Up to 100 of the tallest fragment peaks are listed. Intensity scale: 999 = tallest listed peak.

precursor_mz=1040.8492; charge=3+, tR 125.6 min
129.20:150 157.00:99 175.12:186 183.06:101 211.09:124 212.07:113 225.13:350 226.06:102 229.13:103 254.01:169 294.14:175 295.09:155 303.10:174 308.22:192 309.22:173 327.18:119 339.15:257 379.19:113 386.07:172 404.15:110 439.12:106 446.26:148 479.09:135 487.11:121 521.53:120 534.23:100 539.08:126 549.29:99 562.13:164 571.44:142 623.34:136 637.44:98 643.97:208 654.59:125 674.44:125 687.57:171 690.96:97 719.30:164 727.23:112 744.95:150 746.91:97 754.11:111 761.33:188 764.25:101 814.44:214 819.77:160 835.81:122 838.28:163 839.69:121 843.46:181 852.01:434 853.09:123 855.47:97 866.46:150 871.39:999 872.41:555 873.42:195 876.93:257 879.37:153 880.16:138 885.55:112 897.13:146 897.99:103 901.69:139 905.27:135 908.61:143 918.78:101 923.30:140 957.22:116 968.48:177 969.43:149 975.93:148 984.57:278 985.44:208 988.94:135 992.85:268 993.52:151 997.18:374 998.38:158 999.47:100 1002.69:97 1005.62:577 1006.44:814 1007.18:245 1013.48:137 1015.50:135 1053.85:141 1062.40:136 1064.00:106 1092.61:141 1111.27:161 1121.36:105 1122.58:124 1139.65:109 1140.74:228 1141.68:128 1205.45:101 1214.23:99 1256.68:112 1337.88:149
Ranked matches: {"SHS[+79.9663]TS[+79.9663]PQILPPLPVGISQHLPSQQQQR": 0.60, "SHST[+79.9663]S[+79.9663]PQILPPLPVGISQHLPSQQQQR": 0.15, "SHS[+79.9663]T[+79.9663]SPQILPPLPVGISQHLPSQQQQR": 0.15, "S[+79.9663]HSTS[+79.9663]PQILPPLPVGISQHLPSQQQQR": 0.05}
Same sequence; the site is what is uncertain.
Observed mass: 3119.526 Da
Explained peaks (top candidate):
871.39,y7
1005.62,y18^2
872.41,y7 13C
852.01,y15^2
225.13,b2
984.57,y8
985.44,y8 13C
175.12,y1
294.14,b3-H3PO4
303.10,y2
562.13,b5-H3PO4
908.61,y16^2
1013.48,b9-H3PO4
957.22,y17^2
754.11,y13^2

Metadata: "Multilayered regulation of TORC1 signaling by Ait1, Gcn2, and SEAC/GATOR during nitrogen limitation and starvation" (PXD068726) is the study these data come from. This sample is of Saccharomyces cerevisiae origin. For digestion, trypsin was used. Mass spectrometer used: Orbitrap Fusion Lumos. Fragment m/z values are accurate only to about 0.5.